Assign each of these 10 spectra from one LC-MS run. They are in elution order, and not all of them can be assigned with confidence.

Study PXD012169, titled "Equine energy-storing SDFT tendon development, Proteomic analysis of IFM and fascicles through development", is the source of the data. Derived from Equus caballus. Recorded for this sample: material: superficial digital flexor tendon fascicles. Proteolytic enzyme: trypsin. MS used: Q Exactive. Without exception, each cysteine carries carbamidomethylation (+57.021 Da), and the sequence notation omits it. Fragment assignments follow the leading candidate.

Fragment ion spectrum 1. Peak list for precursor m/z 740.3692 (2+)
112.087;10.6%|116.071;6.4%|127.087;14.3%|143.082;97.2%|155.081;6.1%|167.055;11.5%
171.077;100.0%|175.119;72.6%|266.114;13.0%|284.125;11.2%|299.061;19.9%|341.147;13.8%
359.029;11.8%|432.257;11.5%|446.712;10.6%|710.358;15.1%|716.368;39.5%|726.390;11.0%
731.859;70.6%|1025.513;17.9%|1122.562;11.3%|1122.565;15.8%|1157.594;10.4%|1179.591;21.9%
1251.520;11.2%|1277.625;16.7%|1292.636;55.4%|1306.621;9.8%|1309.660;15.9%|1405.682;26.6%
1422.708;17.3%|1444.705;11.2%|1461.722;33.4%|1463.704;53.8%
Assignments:
- 175.12: y1 +R
- 432.26: y4 +SGI
- 716.37: y7 +P[Oxidation]GN
- 1309.66: y13
- 1422.71: y14 +P[Oxidation]
- 171.08: b2 +GP[Oxidation]
- 284.13: b3 +P[Oxidation]
- 341.15: b4 +G
- 1025.51: y10-NH3
- 1122.57: y11-NH3
- 1179.59: y12-NH3
- 1292.64: y13-NH3
- 1405.68: y14-NH3
- 266.11: b3-H2O
- 143.08: a2
- 731.86: parent-NH3(2+)
- 127.09: GP-CO internal
- 155.08: GP internal
- 112.09: immonium R-NH3
Proposed sequence: GP[Oxidation]P[Oxidation]GPP[Oxidation]GRP[Oxidation]GNSGIR
Est. probability: 75%
Lower-ranked matches: something else 25%

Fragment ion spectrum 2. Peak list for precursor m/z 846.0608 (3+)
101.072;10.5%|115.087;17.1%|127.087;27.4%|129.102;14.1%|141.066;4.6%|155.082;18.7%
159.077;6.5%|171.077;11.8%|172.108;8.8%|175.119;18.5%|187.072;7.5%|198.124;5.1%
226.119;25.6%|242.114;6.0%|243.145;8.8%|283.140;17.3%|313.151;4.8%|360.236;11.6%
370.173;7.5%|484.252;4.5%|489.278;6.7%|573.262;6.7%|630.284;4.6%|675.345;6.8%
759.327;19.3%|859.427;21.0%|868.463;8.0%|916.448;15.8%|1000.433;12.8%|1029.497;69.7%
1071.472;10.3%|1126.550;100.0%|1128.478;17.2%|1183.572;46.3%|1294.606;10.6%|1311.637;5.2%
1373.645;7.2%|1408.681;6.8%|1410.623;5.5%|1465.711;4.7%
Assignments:
- 175.12: y1 +R
- 360.24: y3 +GK
- 489.28: y4 +E
- 675.35: y6 +GE
- 859.43: y8 +PS
- 916.45: y9 +G
- 1029.50: y10 +P[Oxidation]
- 1126.55: y11 +P
- 1183.57: y12 +G
- 1311.64: y13 +Q
- 1408.68: y14 +P
- 1465.71: y15 +G
- 187.07: b2 +GE
- 573.26: b6
- 630.28: b7 +G
- 759.33: b8 +E
- 1000.43: b11 +P[Oxidation]GA
- 1071.47: b12 +A
- 1410.62: b16
- 172.11: y3-NH3(2+)
- 1294.61: y13-NH3
- 159.08: a2
- 127.09: GP-CO internal
- 155.08: GP internal
- 171.08: P[Oxidation]G internal
- 198.12: PQ-CO internal
- 226.12: PQ internal
- 242.11: P[Oxidation]GA internal
- 243.15: NK internal
- 283.14: GPQ internal
- 313.15: P[Oxidation]GAA internal
- 370.17: P[Oxidation]GAAG internal
- 101.07: immonium Q
Proposed sequence: GESGNKGEP[Oxidation]GAAGPQGPP[Oxidation]GPSGEEGKR
Est. probability: 70%
Lower-ranked matches: something else 30%

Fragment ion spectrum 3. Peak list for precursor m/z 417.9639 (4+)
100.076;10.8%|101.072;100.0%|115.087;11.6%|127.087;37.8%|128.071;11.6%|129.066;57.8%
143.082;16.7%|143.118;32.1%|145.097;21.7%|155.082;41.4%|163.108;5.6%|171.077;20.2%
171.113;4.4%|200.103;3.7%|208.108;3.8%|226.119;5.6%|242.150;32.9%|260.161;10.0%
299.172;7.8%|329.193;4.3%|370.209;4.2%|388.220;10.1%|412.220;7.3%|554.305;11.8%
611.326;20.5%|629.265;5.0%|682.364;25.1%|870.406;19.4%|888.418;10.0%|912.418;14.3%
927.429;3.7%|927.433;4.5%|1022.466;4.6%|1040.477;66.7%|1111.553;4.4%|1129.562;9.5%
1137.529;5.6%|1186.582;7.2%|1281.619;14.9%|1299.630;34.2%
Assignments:
- 260.16: y2 +P[Oxidation]K
- 388.22: y4 +AG
- 888.42: y9
- 1129.56: y11 +P[Oxidation]K
- 1186.58: y12 +G
- 1299.63: y13 +P[Oxidation]
- 129.07: b2 +GA
- 200.10: b3 +A
- 370.21: b5 +GL
- 1281.62: b14
- 242.15: y2-H2O
- 299.17: y3-H2O
- 870.41: y9-H2O
- 1111.55: y11-H2O
- 101.07: a2
- 412.22: P[Oxidation]GP[Oxidation]K internal
Proposed sequence: GAAGLP[Oxidation]GP[Oxidation]KGDRGDAGP[Oxidation]K
Est. probability: 40%
Lower-ranked matches: something else 60%

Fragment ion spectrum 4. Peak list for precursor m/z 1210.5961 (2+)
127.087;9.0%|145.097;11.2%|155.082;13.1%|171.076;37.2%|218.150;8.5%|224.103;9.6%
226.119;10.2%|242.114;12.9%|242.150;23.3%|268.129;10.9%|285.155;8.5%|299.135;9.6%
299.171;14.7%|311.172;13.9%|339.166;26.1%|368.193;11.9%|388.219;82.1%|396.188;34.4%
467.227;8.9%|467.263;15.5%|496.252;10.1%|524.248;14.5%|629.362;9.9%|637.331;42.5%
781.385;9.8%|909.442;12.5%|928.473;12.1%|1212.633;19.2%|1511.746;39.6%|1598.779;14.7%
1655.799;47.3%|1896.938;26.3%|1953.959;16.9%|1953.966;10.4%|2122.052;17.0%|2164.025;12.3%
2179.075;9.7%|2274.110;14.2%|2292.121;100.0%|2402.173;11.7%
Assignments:
- 218.15: y2 +AK
- 388.22: y4 +P[Oxidation]G
- 629.36: y7 +AGL
- 928.47: y10 +P[Oxidation]GE
- 1212.63: y13 +AGR
- 1511.75: y16 +P[Oxidation]GE
- 1598.78: y17 +S
- 1655.80: y18 +G
- 1896.94: y20 +P[Oxidation]K
- 1953.96: y21 +G
- 2122.05: y23 +PA
- 2179.08: y24 +G
- 2292.12: y25 +P[Oxidation]
- 242.11: b3 +GAP[Oxidation]
- 299.14: b4 +G
- 396.19: b5 +P
- 467.23: b6 +A
- 524.25: b7 +G
- 909.44: b11
- 224.10: b3-H2O
- 368.19: a5
- 496.25: a7
- 127.09: GP-CO internal
- 155.08: GP internal
- 171.08: P[Oxidation]G internal
- 226.12: GPA internal
- 242.15: P[Oxidation]K internal
- 268.13: P[Oxidation]GP internal
- 299.17: GP[Oxidation]K internal
- 339.17: AP[Oxidation]GP internal
- 467.26: PAGP[Oxidation]K internal
Proposed sequence: GAP[Oxidation]GPAGP[Oxidation]KGSP[Oxidation]GEAGRP[Oxidation]GEAGLP[Oxidation]GAK
Est. probability: 75%
Lower-ranked matches: something else 25%

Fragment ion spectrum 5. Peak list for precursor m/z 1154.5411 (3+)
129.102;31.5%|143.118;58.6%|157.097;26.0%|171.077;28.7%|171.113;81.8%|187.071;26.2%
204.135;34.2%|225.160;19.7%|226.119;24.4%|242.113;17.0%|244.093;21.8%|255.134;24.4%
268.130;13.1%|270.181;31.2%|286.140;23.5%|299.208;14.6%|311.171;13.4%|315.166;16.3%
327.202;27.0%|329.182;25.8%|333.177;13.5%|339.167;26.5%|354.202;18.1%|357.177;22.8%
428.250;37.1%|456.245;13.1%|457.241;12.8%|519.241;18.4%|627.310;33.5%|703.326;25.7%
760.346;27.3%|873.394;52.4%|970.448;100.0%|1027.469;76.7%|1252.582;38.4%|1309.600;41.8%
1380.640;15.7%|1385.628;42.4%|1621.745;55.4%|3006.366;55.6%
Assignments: nothing assigned
Proposed sequence: unassigned

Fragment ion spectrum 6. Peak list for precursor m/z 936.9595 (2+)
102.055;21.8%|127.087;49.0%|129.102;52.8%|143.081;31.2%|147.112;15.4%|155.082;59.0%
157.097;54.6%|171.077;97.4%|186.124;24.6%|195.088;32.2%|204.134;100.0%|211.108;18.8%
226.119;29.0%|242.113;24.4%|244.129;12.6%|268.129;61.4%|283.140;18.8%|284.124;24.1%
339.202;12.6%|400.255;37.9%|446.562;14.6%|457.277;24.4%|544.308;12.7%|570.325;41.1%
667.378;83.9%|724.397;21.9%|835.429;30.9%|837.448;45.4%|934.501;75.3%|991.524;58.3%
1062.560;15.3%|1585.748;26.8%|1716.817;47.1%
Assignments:
- 147.11: y1 +K
- 204.13: y2 +G
- 400.26: y4 +PV
- 457.28: y5 +G
- 570.33: y6 +P[Oxidation]
- 667.38: y7 +P
- 724.40: y8 +G
- 837.45: y9 +P[Oxidation]
- 934.50: y10 +P
- 991.52: y11 +G
- 1062.56: y12 +A
- 1716.82: y19
- 157.10: b2 +VG
- 186.12: y2-H2O
- 1585.75: y18-H2O
- 129.10: a2
- 127.09: GP-CO internal
- 143.08: GP[Oxidation]-CO internal
- 155.08: GP internal
- 171.08: GP[Oxidation] internal
- 211.11: PP[Oxidation] internal
- 226.12: AGP internal
- 268.13: GPP[Oxidation] internal
- 284.12: GP[Oxidation]P[Oxidation] internal
Proposed sequence: VGP[Oxidation]P[Oxidation]GP[Oxidation]SGNAGPP[Oxidation]GPP[Oxidation]GPVGK
Est. probability: 70%
Lower-ranked matches: something else 30%

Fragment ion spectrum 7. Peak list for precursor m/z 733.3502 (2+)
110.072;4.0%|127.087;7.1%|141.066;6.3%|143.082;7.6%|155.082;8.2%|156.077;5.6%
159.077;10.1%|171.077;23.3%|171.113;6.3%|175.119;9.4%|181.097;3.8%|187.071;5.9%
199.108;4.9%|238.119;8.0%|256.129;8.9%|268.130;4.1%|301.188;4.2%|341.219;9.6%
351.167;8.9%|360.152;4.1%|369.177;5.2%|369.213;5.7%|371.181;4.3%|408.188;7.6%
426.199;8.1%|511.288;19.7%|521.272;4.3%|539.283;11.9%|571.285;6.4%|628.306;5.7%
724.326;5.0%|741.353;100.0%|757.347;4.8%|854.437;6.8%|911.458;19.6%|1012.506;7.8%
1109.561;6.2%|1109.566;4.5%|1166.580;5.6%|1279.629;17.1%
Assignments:
- 175.12: y1 +R
- 571.29: y5
- 628.31: y6 +G
- 741.35: y7 +P[Oxidation]
- 371.18: y7(2+)
- 854.44: y8 +L
- 911.46: y9 +G
- 1012.51: y10 +T
- 1109.56: y11 +P
- 1166.58: y12 +G
- 1279.63: y13 +P[Oxidation]
- 187.07: b2 +GE
- 724.33: y7-NH3
- 159.08: a2
- 127.09: GP-CO internal
- 143.08: P[Oxidation]G-CO internal
- 155.08: GP internal
- 171.08: P[Oxidation]G internal
- 171.11: GL internal
- 181.10: PT-H2O internal
- 199.11: PT internal
- 238.12: GPT-H2O internal
- 256.13: GPT internal
- 268.13: P[Oxidation]GP internal
- 369.18: P[Oxidation]GPT internal
- 369.21: PTGL internal
- 426.20: P[Oxidation]GPTG internal
- 539.28: P[Oxidation]GPTGL internal
Proposed sequence: GEP[Oxidation]GPTGLP[Oxidation]GPP[Oxidation]GER
Est. probability: 70%
Lower-ranked matches: something else 30%

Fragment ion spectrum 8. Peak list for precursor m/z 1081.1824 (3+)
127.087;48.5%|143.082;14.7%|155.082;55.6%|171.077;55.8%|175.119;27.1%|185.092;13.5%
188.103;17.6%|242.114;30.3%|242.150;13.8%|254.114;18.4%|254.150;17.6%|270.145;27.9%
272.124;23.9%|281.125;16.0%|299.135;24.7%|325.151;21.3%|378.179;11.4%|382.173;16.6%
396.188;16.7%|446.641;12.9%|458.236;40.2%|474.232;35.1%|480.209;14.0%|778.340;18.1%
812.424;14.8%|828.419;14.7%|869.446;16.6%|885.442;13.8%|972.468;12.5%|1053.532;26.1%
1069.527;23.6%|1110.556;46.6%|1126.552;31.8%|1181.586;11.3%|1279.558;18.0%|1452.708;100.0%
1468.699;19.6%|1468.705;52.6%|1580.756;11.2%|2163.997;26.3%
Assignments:
- 175.12: y1 +R
- 458.24: y4 +PGE
- 812.42: y8
- 869.45: y9 +G
- 1053.53: y11 +PS
- 1110.56: y12 +G
- 1181.59: y13 +A
- 1452.71: y16 +P[Oxidation]GT
- 1580.76: y18 +GA
- 155.08: b2 +GP
- 242.11: b3 +S
- 299.14: b4 +G
- 396.19: b5 +P
- 1279.56: b14
- 281.13: b4-H2O
- 378.18: b5-H2O
- 127.09: a2
- 143.08: P[Oxidation]G-CO internal
- 171.08: P[Oxidation]G internal
- 185.09: PS internal
- 242.15: LGA internal
- 254.11: P[Oxidation]GT-H2O internal
- 270.15: P[Oxidation]GV internal
- 272.12: P[Oxidation]GT internal
- 325.15: GPP[Oxidation]G internal
Proposed sequence: GPSGPP[Oxidation]GP[Oxidation]DGNKGEP[Oxidation]GVLGAP[Oxidation]GTAGPSGPSGLPGER
Est. probability: 35%
Lower-ranked matches: something else 65%

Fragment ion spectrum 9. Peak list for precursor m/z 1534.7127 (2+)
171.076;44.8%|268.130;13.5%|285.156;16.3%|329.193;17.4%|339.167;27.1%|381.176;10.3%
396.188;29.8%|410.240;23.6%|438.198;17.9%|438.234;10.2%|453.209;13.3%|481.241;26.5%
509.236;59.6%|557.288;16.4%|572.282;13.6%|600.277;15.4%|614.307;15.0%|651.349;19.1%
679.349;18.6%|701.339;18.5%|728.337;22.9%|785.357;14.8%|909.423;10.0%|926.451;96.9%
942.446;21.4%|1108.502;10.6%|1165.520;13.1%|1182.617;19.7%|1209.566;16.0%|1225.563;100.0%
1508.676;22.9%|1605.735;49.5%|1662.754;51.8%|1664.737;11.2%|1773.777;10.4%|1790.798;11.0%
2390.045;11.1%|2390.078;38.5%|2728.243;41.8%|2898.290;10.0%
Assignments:
- 329.19: y3 +GPR
- 557.29: y5 +PM
- 614.31: y6 +G
- 701.34: y7 +S
- 926.45: y10 +PGA
- 1225.56: y13 +P[Oxidation]GE
- 1508.68: y16 +PGE
- 1605.74: y17 +P
- 1662.75: y18 +G
- 1790.80: y19 +Q
- 2390.08: y25
- 2728.24: y29
- 2898.29: y31 +P[Oxidation]G
- 438.23: b5
- 909.42: y10-NH3
- 1773.78: y19-NH3
- 410.24: a5
- 171.08: P[Oxidation]G internal
- 268.13: P[Oxidation]GP internal
- 339.17: PP[Oxidation]GA internal
- 381.18: P[Oxidation]GPP[Oxidation] internal
- 396.19: P[Oxidation]GPQ internal
- 438.20: P[Oxidation]GPP[Oxidation]G internal
- 453.21: P[Oxidation]GPQG internal
- 509.24: P[Oxidation]GPP[Oxidation]GA internal
- 600.28: P[Oxidation]GPQGF internal
Proposed sequence: GLP[Oxidation]GPP[Oxidation]GAP[Oxidation]GPQGFQGPPGEP[Oxidation]GEPGASGPMGPR
Est. probability: 35%
Lower-ranked matches: something else 65%

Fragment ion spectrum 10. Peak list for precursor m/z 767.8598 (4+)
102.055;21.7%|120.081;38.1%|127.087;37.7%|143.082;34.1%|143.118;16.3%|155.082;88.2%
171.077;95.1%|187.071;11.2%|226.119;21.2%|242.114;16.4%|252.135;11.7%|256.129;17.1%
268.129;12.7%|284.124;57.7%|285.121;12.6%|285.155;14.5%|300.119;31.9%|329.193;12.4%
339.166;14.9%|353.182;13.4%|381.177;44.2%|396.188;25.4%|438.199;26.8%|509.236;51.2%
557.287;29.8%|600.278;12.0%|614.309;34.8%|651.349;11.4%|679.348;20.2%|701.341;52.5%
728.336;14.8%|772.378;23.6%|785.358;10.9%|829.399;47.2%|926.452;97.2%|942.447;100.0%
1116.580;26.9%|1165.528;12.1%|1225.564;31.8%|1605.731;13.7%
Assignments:
- 329.19: y3 +GPR
- 557.29: y5 +PM
- 614.31: y6 +G
- 701.34: y7 +S
- 772.38: y8 +A
- 829.40: y9 +G
- 942.45: y10 +P[Oxidation]
- 1225.56: y13 +PGE
- 1605.73: y17
- 679.35: b8
- 143.12: a2
- 651.35: a8
- 242.11: P[Oxidation]GA internal
- 252.14: GPP internal
- 268.13: P[Oxidation]GP internal
- 284.12: PGE internal
- 300.12: GEP[Oxidation] internal
- 339.17: PP[Oxidation]GA internal
- 381.18: P[Oxidation]GPP[Oxidation] internal
- 396.19: P[Oxidation]GPQ internal
- 438.20: P[Oxidation]GPP[Oxidation]G internal
- 509.24: P[Oxidation]GPP[Oxidation]GA internal
- 600.28: P[Oxidation]GPQGF internal
- 102.06: immonium E
- 120.08: immonium F
Proposed sequence: GLP[Oxidation]GPP[Oxidation]GAP[Oxidation]GPQGFQGPPGEPGEP[Oxidation]GASGPMGPR
Est. probability: 30%
Lower-ranked matches: something else 70%